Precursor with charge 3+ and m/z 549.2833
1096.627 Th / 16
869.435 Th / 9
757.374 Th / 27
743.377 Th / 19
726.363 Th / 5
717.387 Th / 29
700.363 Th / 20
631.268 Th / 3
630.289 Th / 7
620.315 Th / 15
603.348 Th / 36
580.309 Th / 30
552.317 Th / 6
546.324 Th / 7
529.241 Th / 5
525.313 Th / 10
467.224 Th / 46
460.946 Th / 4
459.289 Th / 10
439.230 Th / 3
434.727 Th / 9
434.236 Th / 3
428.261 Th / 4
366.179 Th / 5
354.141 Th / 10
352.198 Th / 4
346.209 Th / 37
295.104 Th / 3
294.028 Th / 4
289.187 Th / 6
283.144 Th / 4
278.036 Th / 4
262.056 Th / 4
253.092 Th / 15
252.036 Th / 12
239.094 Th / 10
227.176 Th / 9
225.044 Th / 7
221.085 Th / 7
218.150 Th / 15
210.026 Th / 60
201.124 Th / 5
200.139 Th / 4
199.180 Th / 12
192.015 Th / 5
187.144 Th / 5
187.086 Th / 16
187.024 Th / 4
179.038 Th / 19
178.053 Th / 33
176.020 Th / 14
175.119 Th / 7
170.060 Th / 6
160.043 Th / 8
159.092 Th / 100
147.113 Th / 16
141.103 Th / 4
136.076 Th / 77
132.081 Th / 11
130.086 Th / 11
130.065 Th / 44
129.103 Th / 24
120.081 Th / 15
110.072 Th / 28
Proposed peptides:
- ITHDIYWNGSIGAAK, probability 0.99
Modified residues: none
Elemental formula: C75H112N20O22
Monoisotopic mass: 1644.8260 Da
Matched intensity: 57%
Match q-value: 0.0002
Neutral mass: 1644.828 Da
Ion assignments: 147.113 is y1+, 218.150 is y2+, 289.187 is y3+, 346.209 is y4+, 459.289 is y5+, 546.324 is y6+, 603.348 is y7+, 717.387 is y8+, 352.198 is b3+, 467.224 is b4+, 580.309 is b5+, 743.377 is b6+, 129.103 is y1-H2O+, 130.086 is y1-NH3+, 200.139 is y2-H2O+, 201.124 is y2-NH3+, 700.363 is y8-NH3+, 187.144 is a2+, 439.230 is a4+, 552.317 is a5+, 253.092 is HD internal, 354.141 is THD internal, 366.179 is HDI internal, 529.241 is HDIY internal, 110.072 is imm H, 136.076 is imm Y, 159.092 is imm W

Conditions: Digestion of the proteins employed trypsin. The instrument was Orbitrap Fusion. Charge deconvolution was applied to those fragments whose charge was readable.